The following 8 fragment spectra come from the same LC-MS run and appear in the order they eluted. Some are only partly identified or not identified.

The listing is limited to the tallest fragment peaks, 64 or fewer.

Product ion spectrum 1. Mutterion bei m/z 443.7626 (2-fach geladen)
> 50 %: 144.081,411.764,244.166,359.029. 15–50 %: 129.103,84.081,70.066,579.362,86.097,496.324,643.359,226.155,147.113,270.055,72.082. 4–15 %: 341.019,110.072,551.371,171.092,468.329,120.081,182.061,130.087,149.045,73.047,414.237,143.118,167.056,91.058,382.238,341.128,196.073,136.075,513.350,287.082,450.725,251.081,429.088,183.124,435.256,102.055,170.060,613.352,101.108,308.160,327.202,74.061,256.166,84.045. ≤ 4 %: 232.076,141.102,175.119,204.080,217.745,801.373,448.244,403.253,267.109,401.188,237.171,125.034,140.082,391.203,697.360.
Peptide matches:
#1 [Delta:H(2)C(2)]-RVTIM[Oxidation]PK (confidence 75%)
Fragment ions: 70.066 = immonium P; 72.082 = immonium V; 74.061 = immonium T; 84.081 = immonium K-NH3; 86.097 = immonium L/I; 101.108 = immonium K; 129.103 = y(1)-H2O; 130.087 = y(1)-NH3; 147.113 = y(1); 183.124 = b(1); 226.155 = y(2)-H2O; 244.166 = y(2); 327.202 = y(3)-CH4SO; 391.203 = y(3); 411.764 = prec-CH4SO++; 468.329 = a(4); 496.324 = b(4); 579.362 = b(5)-CH4SO; 643.359 = b(5)

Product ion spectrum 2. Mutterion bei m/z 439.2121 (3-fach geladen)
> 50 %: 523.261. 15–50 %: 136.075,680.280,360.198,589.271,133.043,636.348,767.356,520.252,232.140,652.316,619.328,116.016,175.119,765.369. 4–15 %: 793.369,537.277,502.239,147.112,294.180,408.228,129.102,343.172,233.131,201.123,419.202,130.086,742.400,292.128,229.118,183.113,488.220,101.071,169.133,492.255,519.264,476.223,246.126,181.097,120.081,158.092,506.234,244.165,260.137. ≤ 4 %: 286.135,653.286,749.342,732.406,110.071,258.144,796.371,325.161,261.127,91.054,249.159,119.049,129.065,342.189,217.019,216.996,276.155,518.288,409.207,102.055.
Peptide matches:
#1 [Acetyl]-RYGTC[Carbamidomethyl]IYQGR (confidence 85%)
Formula: C56H86N18O17S
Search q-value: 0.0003
Order not shown by the fragments: R1-G3
Fragment ions: 101.071 = immonium Q; 133.043 = immonium C(cam); 136.075 = immonium Y; 158.092 = y(1)-NH3; 175.119 = y(1); 232.140 = y(2); 292.128 = internal YQ; 342.189 = y(3)-H2O; 343.172 = y(3)-NH3; 360.198 = y(3); 419.202 = b(3); 492.255 = a(4); 502.239 = b(4)-H2O; 506.234 = y(4)-NH3; 520.252 = b(4); 523.261 = y(4); 619.328 = y(5)-NH3; 636.348 = y(5); 680.280 = b(5); 765.369 = a(6); 793.369 = b(6); 796.371 = y(6)

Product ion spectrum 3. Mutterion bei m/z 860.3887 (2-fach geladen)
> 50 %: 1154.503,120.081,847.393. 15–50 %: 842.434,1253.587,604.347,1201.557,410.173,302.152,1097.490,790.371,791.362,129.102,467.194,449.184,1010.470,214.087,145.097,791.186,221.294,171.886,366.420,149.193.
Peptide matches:
#1 ATFM[Oxidation]VGSYGPRPEEY (confidence 90%)
Formula: C77H110N18O25S
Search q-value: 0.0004
Protein's organism: Homo sapiens
Cleavage: one end was not made by the enzyme
Order not shown by the fragments: A1-M4, S7-Y8, P10-Y15
Fragment ions: 120.081 = immonium F; 145.097 = a(2); 302.152 = b(3)-H2O; 449.184 = b(4)-H2O; 467.194 = b(4); 790.371 = y(6); 847.393 = y(7); 1097.490 = y(9); 1154.503 = y(10); 1253.587 = y(11)

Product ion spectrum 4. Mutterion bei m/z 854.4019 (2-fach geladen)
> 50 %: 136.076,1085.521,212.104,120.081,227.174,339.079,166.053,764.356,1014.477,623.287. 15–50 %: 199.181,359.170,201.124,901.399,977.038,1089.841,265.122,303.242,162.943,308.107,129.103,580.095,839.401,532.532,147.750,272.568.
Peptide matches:
#1 GGHFC[Carbamidomethyl]GATLIAPNFVM[Oxidation] (confidence 90%)
Formula: C76H114N20O21S2
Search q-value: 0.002
Protein's organism: Homo sapiens
Cleavage: one end was not made by the enzyme
Order not shown by the fragments: G1-L9, P12-F14
Fragment ions: 120.081 = immonium F; 166.053 = y(1); 201.124 = y(2)-CH4SO; 265.122 = y(2); 359.170 = internal PNF; 623.287 = y(5); 901.399 = b(9); 1014.477 = b(10); 1085.521 = b(11)

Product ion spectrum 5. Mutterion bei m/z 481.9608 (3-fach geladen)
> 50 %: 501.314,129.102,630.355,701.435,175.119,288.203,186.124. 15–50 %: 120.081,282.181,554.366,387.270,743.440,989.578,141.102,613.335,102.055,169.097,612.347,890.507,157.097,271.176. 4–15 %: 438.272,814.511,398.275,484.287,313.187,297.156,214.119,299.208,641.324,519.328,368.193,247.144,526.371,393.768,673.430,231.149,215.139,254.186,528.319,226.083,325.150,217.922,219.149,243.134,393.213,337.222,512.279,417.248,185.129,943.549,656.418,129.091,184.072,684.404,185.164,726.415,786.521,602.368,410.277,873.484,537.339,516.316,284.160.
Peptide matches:
#1 GVLK[Carbamidomethyl]VFLENVIR (confidence 45%)
#2 [Carbamidomethyl]-GVLKVFLENVIR (confidence 25%)
Localization is not certain.
Fragment ions for the leading candidate: 102.055 = immonium E; 120.081 = immonium F; 129.102 = a(2); 157.097 = b(2); 175.119 = y(1); 186.124 = internal NV-CO; 214.119 = internal NV; 215.139 = internal LE-CO; 219.149 = b(4)-H2O++; 243.134 = internal LE; 247.144 = internal VF; 271.176 = y(2)-NH3; 288.203 = y(2); 299.208 = internal LK[Carbamidomethyl]; 387.270 = y(3); 398.275 = internal VLK[Carbamidomethyl]; 438.272 = b(4)-NH3; 484.287 = y(4)-NH3; 501.314 = y(4); 526.371 = a(5); 537.339 = b(5)-NH3; 554.366 = b(5); 612.347 = y(5)-H2O; 613.335 = y(5)-NH3; 630.355 = y(5); 684.404 = b(6)-NH3; 701.435 = b(6); 726.415 = y(6)-NH3; 743.440 = y(6); 786.521 = a(7); 814.511 = b(7); 873.484 = y(7)-NH3; 890.507 = y(7); 943.549 = b(8); 989.578 = y(8)

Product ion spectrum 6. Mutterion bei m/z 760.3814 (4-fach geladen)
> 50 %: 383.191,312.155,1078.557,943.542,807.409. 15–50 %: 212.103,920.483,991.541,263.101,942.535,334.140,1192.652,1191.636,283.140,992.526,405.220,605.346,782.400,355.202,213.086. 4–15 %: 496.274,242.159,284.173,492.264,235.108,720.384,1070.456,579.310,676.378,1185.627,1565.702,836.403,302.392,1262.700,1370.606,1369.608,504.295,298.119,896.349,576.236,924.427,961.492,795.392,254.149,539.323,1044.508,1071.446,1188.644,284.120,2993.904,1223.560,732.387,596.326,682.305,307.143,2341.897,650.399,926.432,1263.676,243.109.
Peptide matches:
#1 [Delta:H(2)C(2)]-VADALTNAVAHVDDM[Oxidation]PNALSALSDLHAHK (confidence 80%)
Fragment ions: 212.103 = internal PN; 283.140 = internal PNA; 284.173 = y(2); 312.155 = b(3); 355.202 = y(3); 383.191 = b(4); 492.264 = y(4); 496.274 = b(5); 579.310 = b(6)-H2O; 596.326 = y(11)++; 605.346 = y(5); 720.384 = y(6); 782.400 = b(8); 807.409 = y(7); 920.483 = y(8); 924.427 = b(18)++; 991.541 = y(9); 1078.557 = y(10); 1188.644 = b(12); 1191.636 = y(11); 1262.700 = y(12); 1565.702 = b(15)

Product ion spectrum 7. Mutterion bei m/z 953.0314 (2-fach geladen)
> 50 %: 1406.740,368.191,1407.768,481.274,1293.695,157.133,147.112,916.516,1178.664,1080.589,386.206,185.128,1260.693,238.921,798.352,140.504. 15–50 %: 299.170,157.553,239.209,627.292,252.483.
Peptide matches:
#1 ALNSIIDVYHKYS[Formyl]LIK (confidence 60%)
#2 ALNSIIDVYHK[Formyl]YSLIK (confidence 25%)
Localization is not certain.
Protein's organism: Homo sapiens
Fragment ions for the leading candidate: 147.112 = y(1); 157.133 = a(2); 185.128 = b(2); 299.170 = b(3); 368.191 = b(4)-H2O; 386.206 = b(4); 481.274 = b(5)-H2O; 916.516 = y(7); 1178.664 = y(9); 1293.695 = y(10); 1406.740 = y(11)

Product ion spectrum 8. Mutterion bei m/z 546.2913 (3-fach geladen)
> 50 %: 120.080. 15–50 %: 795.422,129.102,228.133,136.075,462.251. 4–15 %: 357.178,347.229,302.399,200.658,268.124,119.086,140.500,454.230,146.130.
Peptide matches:
#1 NLEPIFQGYIDSLK (confidence 90%)
Formula: C76H117N17O23
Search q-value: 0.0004
Protein's organism: Homo sapiens
Cleavage: one end was not made by the enzyme
Order not shown by the fragments: N1-L2, I5-Q7, G8-I10, S12-K14
Fragment ions: 120.080 = immonium F; 129.102 = y(1)-H2O; 136.075 = immonium Y; 228.133 = b(2); 347.229 = y(3); 357.178 = b(3); 454.230 = b(4); 462.251 = y(4); 795.422 = y(7)

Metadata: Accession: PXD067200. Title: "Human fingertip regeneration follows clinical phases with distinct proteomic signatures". Organism: Homo sapiens. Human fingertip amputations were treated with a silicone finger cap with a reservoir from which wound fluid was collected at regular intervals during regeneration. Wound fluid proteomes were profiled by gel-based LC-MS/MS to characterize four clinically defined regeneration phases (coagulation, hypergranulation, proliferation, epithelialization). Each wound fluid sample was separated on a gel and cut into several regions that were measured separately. Sample conditions: material: wound fluid; clinical group: fingertip amputation wound; treatment: silicone finger cap. Proteins were subjected to digestion with trypsin. Instrument of acquisition: Q Exactive HF.